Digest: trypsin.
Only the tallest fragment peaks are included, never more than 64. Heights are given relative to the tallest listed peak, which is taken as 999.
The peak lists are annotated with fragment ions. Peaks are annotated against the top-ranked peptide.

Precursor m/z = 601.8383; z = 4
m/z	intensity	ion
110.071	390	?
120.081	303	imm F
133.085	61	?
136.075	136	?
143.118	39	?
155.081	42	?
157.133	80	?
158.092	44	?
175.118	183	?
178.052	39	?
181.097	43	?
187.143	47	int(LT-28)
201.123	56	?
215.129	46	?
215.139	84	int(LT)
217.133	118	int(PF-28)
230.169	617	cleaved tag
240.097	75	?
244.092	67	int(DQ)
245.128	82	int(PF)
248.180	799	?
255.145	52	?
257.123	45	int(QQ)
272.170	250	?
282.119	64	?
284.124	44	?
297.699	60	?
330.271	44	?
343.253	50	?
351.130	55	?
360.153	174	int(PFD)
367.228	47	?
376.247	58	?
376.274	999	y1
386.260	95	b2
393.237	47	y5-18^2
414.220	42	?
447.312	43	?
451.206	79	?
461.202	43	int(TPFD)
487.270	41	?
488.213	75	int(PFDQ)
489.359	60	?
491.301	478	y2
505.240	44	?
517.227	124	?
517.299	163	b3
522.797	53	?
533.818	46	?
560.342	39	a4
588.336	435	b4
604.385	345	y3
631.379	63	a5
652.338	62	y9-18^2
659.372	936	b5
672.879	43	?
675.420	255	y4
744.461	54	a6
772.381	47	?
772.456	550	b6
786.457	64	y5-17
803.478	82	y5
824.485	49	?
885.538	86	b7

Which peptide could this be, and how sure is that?
[TMT6plex]-GVMAALLTPFDQQQALDK[TMT6plex] 99%

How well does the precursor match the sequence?
Calc. m/z 601.8382, error +0.1 ppm.